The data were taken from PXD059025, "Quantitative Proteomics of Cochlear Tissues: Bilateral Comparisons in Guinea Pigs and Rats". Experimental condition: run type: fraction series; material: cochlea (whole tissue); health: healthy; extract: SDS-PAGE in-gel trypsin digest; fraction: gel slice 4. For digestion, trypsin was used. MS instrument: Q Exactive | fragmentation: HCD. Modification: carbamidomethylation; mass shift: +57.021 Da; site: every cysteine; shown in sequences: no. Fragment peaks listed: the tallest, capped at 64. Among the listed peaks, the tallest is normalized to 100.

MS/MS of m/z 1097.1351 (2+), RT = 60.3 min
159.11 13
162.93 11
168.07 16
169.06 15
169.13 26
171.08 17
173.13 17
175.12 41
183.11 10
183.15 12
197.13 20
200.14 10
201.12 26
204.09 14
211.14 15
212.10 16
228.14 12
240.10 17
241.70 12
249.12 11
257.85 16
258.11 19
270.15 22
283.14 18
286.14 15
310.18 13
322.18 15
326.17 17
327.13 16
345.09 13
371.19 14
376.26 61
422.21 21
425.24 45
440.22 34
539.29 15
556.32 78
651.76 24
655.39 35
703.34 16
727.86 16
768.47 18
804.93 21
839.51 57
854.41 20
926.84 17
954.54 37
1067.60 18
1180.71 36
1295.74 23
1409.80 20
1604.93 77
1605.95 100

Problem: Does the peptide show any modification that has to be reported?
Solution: No reportable modification.

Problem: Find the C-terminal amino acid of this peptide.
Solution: Arginine, i.e. R.

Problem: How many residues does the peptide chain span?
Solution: 21 residues long.

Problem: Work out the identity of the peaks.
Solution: 175.12 (y1), 556.32 (y5), 655.39 (y6), 768.47 (y7), 839.51 (y8), 954.54 (y9), 1067.60 (y10), 1180.71 (y11), 1295.74 (y12), 1604.93 (y15), 201.12 (b2), 539.29 (y5-NH3), 183.11 (b2-H2O), 270.15 (b3-H2O), 371.19 (b4-H2O), 173.13 (a2), 169.13 (int PV-CO), 183.15 (int LP-CO), 197.13 (int PV), 211.14 (int LP), 212.10 (int PN), 283.14 (int PNA), 425.24 (int PVLD), 1605.95 (y15 isotope)

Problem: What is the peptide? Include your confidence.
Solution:
#1 SISTSLPVLDLIDAIVPNAVR (0.99)

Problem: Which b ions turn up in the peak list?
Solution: b2.

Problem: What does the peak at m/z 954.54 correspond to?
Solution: m/z 954.54 = y9; the last 9 residues (DAIVPNAVR), charge 1+.